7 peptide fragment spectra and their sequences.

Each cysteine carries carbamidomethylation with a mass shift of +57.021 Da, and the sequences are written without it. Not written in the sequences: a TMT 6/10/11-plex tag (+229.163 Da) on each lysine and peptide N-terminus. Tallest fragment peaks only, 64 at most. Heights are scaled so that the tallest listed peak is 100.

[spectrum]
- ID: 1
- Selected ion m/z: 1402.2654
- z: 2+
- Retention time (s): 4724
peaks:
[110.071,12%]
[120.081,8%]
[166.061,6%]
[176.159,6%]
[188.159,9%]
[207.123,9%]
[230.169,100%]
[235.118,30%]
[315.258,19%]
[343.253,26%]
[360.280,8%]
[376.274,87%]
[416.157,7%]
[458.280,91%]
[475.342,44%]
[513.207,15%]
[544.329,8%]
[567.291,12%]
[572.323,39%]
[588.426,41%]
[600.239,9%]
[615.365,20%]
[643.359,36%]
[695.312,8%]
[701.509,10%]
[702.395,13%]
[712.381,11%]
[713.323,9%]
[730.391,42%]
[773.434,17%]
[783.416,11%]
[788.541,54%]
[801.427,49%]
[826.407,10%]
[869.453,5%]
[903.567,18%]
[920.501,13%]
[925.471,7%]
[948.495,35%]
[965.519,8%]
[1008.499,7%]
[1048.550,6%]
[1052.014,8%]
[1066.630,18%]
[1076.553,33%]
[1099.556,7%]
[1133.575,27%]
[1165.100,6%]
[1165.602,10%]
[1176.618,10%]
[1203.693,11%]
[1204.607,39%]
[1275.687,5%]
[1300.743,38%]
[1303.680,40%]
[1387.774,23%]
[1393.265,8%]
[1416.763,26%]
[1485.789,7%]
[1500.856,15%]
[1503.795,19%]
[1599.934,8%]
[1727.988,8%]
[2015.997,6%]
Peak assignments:
ion	m/z
y(1) +K	376.274
y(2) +V	475.342
y(3) +L	588.426
y(4) +L	701.509
y(5) +S	788.541
y(6) +D	903.567
y(7) +Y	1066.630
y(8) +H	1203.693
y(9) +P	1300.743
y(10) +S	1387.774
y(11) +I	1500.856
y(12) +V	1599.934
y(14) +GA	1727.988
b(1) +L	343.253
b(2) +D	458.280
b(3) +N	572.323
b(4) +A	643.359
b(5) +S	730.391
b(6) +A	801.427
b(7) +F	948.495
b(8) +Q	1076.553
b(9) +G	1133.575
b(10) +A	1204.607
b(11) +V	1303.680
b(12) +I	1416.763
b(13) +S	1503.795
b(15) 2+ +PH	869.453
b(17) +YD	2015.997
b(17) 2+	1008.499
b(18) 2+ +S	1052.014
b(20) 2+ +LL	1165.100
b(5)-H2O	712.381
b(6)-H2O	783.416
b(13)-H2O	1485.789
b(19)-H2O 2+	1099.556
a(1)	315.258
a(3)	544.329
a(4)	615.365
a(5)	702.395
a(6)	773.434
a(7)	920.501
a(10)	1176.618
a(11)	1275.687
prec-H2O 2+	1393.265
int PH-CO	207.123
int PH	235.118
int HYD	416.157
int PHYD	513.207
int PHYDS	600.239
int PHYDSL	713.323
Imm-H	110.071
Imm-F	120.081
cleaved tag	230.169
b(20) 2+ isotope	1165.602
Top candidate: LDNASAFQGAVISPHYDSLLVK
Confidence in the match: secure, 99%
Mass error: -5.7 ppm
Explained intensity: 94%

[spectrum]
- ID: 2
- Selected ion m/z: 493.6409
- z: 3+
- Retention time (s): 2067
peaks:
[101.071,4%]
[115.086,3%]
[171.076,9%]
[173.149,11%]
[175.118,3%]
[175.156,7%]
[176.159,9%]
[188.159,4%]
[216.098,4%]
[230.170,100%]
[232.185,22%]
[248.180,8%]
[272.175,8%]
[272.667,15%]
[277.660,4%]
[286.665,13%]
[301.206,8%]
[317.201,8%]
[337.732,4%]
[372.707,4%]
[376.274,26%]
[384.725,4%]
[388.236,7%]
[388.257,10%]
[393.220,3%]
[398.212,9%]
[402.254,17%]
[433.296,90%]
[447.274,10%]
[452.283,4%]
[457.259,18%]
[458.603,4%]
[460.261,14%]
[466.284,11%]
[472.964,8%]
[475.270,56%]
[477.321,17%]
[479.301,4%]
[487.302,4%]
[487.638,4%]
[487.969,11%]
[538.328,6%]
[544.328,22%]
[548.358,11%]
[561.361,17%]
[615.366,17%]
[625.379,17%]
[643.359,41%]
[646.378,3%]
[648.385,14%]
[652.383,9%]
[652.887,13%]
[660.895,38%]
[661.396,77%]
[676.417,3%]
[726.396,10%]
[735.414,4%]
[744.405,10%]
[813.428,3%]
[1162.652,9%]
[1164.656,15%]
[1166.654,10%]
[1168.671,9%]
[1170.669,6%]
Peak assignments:
ion	m/z
y(1) +K	376.274
y(2) +T	477.321
y(3) +A	548.358
y(4) +Q	676.417
b(1) +S	317.201
b(2) 2+ +K	337.732
b(3) 2+ +E	402.254
b(4) 2+ +Q	466.284
prec-H2O 3+	487.638
prec-NH3 3+	487.969
Imm-Q	101.071
cleaved tag	230.170
Top candidate: SKEQATK
Confidence in the match: probable, 90%
Mass error: -4.3 ppm
Explained intensity: 23%
From protein: Rho guanine nucleotide exchange factor 2 (Arhgef2, Q60875)

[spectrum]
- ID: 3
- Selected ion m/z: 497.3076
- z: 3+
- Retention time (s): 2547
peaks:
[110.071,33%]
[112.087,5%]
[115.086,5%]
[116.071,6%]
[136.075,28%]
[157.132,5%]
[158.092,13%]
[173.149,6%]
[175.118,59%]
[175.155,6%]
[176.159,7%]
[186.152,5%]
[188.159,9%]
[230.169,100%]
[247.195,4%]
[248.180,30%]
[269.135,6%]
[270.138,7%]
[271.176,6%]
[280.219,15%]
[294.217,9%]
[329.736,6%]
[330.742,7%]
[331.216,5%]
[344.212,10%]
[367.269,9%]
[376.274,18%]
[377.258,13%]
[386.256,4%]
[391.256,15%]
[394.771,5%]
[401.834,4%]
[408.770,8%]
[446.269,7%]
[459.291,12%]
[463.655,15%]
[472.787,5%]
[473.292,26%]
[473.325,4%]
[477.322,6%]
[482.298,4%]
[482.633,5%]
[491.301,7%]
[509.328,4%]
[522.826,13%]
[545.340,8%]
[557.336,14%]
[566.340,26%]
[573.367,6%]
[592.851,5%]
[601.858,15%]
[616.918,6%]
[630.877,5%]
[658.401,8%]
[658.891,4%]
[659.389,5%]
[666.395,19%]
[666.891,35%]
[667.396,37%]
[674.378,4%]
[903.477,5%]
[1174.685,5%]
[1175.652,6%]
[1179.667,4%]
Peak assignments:
ion	m/z
y(1) +R	175.118
y(4) +SAL	446.269
y(5) +V	545.340
y(6) +E	674.378
y(8) +TQ	903.477
b(1) 2+ +K	294.217
b(3) 2+ +TQ	408.770
b(4) 2+ +E	473.292
b(5) 2+ +V	522.826
b(6) 2+ +S	566.340
b(7) 2+ +A	601.858
b(8) 2+ +L	658.401
y(1)-NH3	158.092
y(2)-NH3	271.176
b(6)-H2O 2+	557.336
b(7)-H2O 2+	592.851
prec-H2O 3+	491.301
Imm-R-NH3	112.087
cleaved tag	230.169
Top candidate: KTQEVSALR
Confidence in the match: secure, 99%
Mass error: -1.3 ppm
Explained intensity: 43%
From protein: Kinesin-like protein KIF21B (Kif21b, Q9QXL1)

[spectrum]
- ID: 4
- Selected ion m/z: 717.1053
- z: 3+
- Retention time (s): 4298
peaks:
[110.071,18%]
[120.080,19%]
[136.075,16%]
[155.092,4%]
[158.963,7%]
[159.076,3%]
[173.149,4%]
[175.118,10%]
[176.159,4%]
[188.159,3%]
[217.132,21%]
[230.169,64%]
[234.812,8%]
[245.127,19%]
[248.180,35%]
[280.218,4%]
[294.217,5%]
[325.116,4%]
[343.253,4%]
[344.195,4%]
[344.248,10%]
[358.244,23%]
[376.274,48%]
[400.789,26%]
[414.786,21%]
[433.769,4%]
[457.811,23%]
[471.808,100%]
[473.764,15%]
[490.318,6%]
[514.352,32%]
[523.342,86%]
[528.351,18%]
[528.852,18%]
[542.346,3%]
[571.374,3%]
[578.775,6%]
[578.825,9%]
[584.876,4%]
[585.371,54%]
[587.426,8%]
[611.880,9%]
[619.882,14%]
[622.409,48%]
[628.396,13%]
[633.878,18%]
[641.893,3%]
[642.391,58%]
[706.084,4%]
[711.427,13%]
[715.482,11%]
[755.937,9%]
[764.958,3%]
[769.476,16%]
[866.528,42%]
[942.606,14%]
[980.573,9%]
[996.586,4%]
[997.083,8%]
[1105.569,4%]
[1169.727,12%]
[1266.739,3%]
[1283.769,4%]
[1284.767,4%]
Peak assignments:
ion	m/z
y(1) +K	376.274
y(2) +F	523.342
y(3) +V	622.409
y(4) +F	769.476
y(5) +P	866.528
y(5) 2+	433.769
y(6) +N	980.573
b(1) +K	587.426
b(1) 2+	294.217
b(2) +Q	715.482
b(2) 2+	358.244
b(3) 2+ +I	414.786
b(4) +N	942.606
b(4) 2+	471.808
b(5) 2+ +I	528.351
b(6) +N	1169.727
b(6) 2+	585.371
b(7) +N	1283.769
b(7) 2+	642.391
b(7)-NH3	1266.739
b(7)-NH3 2+	633.878
b(9)-NH3 2+	755.937
prec-NH3 3+	711.427
int PF-CO	217.132
int PF	245.127
int PFV	344.195
Imm-F	120.080
cleaved tag	230.169
b(5) 2+ isotope	528.852
b(7) isotope	1284.767
Top candidate: KQININNPFVFK
Confidence in the match: secure, 99%
Mass error: -4.0 ppm
Explained intensity: 70%
From protein: Cleavage and polyadenylation specificity factor subunit 3 (Cpsf3, Q9QXK7)

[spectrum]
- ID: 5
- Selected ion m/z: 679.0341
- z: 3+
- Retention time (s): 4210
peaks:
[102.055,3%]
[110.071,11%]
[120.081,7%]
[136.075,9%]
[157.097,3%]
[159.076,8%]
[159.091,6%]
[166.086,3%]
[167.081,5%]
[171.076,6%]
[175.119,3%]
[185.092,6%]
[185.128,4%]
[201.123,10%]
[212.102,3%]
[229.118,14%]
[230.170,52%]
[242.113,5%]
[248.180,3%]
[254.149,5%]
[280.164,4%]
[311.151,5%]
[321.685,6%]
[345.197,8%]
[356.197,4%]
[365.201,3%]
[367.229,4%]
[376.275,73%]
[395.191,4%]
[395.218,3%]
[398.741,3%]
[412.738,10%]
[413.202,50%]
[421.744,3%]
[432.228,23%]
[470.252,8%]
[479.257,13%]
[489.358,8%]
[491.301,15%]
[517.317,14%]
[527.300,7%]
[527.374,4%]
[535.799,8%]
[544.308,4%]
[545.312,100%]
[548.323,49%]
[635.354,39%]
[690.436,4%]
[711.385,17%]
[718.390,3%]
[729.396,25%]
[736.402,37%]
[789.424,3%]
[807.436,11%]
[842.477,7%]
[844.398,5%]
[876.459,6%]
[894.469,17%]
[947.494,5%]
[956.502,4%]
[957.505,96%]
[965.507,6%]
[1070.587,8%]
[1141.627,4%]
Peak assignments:
ion	m/z
y(1) +K	376.275
y(2) +D	491.301
y(3) +G	548.323
y(4) +S	635.354
y(5) +T	736.402
y(6) +A	807.436
y(7) +S	894.469
y(8) +A	965.507
b(1) +D	345.197
b(2) +S	432.228
b(3) +L	545.312
b(5) +PS	729.396
b(6) +L	842.477
b(7) +D	957.505
b(8) +L	1070.587
b(9) +A	1141.627
y(5)-H2O	718.390
y(6)-H2O	789.424
y(6)-H2O 2+	395.218
y(7)-H2O	876.459
y(8)-H2O	947.494
b(3)-H2O	527.300
b(5)-H2O	711.385
a(3)	517.317
int PS-CO	157.097
int AS	159.076
int PS-H2O	167.081
int PS	185.092
int LA	185.128
int SL	201.123
int LD	229.118
int PSLD	413.202
cleaved tag	230.170
Top candidate: DSLPSLDLASATSGDK
Confidence in the match: secure, 99%
Mass error: -4.0 ppm
Explained intensity: 81%
From protein: WD repeat-containing protein 44 (Wdr44, Q6NVE8)

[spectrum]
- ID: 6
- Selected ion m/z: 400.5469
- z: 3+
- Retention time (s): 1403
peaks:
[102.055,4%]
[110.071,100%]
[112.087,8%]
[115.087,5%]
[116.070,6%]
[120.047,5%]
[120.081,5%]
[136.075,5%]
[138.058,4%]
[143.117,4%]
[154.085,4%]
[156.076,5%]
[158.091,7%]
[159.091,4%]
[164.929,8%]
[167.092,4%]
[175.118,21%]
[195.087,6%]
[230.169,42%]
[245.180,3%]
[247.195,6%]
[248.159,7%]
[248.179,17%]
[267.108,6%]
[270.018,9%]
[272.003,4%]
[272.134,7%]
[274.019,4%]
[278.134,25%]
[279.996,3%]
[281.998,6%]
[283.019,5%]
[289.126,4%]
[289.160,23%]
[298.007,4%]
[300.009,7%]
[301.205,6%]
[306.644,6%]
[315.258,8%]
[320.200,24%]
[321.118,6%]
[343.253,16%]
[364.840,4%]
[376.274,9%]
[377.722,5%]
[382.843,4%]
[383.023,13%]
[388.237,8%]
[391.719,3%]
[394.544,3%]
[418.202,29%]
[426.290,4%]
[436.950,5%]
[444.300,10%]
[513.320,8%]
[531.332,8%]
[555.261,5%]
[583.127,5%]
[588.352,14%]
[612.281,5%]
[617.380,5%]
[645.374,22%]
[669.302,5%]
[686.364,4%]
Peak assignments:
ion	m/z
y(1) +R	175.118
y(2) +N	289.160
y(3) +E	418.202
y(4) +H	555.261
y(4) 2+	278.134
y(5) +G	612.281
y(5) 2+	306.644
y(6) +G	669.302
b(1) +L	343.253
b(2) +T	444.300
b(3) +S	531.332
b(4) +G	588.352
b(5) +G	645.374
b(6) 2+ +H	391.719
y(1)-NH3	158.091
y(2)-NH3	272.134
b(2)-H2O	426.290
b(3)-H2O	513.320
a(1)	315.258
a(5)	617.380
prec-H2O 3+	394.544
int GH-CO	167.092
int GH	195.087
int HE	267.108
Imm-E	102.055
Imm-H	110.071
Imm-R-NH3	112.087
cleaved tag	230.169
Top candidate: LTSGGHENR
Confidence in the match: secure, 99%
Mass error: -5.7 ppm
Explained intensity: 64%
From protein: WD repeat-containing protein 43 (Wdr43, Q6ZQL4)

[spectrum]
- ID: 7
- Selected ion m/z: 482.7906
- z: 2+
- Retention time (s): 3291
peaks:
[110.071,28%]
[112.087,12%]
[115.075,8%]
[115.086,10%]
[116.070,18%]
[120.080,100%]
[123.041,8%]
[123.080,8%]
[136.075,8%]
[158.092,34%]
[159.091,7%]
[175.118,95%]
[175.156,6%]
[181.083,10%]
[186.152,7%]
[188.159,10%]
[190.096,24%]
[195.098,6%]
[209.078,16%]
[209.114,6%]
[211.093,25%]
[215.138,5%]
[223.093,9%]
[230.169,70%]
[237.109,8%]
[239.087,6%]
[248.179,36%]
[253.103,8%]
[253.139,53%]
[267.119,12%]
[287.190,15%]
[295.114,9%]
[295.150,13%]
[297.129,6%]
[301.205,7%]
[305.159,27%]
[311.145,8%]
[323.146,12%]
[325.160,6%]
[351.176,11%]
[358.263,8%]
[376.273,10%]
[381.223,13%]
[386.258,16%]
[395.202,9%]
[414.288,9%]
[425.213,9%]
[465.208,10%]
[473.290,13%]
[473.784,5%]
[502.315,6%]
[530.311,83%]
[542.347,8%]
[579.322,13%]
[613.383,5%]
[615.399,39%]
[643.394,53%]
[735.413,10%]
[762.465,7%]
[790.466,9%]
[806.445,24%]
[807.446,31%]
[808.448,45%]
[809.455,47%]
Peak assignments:
ion	m/z
y(1) +R	175.118
y(5)	579.322
b(1) +G	287.190
b(2) +V	386.258
b(3) +S	473.290
b(4) +G	530.311
b(5) +L	643.394
b(6) +F	790.466
y(1)-NH3	158.092
y(2)-NH3	305.159
a(2)	358.263
a(4)	502.315
a(5)	615.399
a(6)	762.465
prec-H2O 2+	473.784
Imm-R-NH3	112.087
Imm-F	120.080
cleaved tag	230.169
Top candidate: GVSGLFR
Confidence in the match: secure, 98%
Mass error: -3.9 ppm
Explained intensity: 48%
From protein: E3 ubiquitin-protein ligase Trim36 (Trim36, Q80WG7)

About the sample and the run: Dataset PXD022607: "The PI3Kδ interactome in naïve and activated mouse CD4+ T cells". Organism of origin: Mus musculus. Conditions of this sample: material: CD4+ T cell blasts; extract: streptavidin affinity purification; mixed: p110δ-AviTag vs control pull-down, unstimulated vs TCR-stimulated. Digested with trypsin. Recorded with HCD fragmentation (instrument: Q Exactive Plus).